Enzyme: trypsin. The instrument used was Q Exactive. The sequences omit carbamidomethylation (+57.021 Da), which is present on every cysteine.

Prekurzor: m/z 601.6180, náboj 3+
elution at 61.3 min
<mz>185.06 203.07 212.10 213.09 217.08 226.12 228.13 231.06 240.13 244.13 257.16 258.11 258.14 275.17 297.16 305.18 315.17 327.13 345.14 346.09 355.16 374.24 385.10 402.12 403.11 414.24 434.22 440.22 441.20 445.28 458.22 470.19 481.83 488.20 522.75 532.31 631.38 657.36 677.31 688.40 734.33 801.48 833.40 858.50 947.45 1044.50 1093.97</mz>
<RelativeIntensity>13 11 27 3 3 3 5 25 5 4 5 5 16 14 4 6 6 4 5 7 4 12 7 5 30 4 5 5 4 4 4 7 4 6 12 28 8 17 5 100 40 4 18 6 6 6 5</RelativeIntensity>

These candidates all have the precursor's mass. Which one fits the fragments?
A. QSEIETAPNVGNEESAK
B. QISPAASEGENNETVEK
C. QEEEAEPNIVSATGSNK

Option A, QSEIETAPNVGNEESAK.

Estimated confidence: 0.99
Assigned peaks:
ion	m/z
y3	305.18
b3-H2O	327.13
b3	345.14
y4	434.22
b4-H2O	440.22
b4-NH3	441.20
b4	458.22
y10^2	522.75
y6	677.31
y7	734.33
y8	833.40
y9	947.45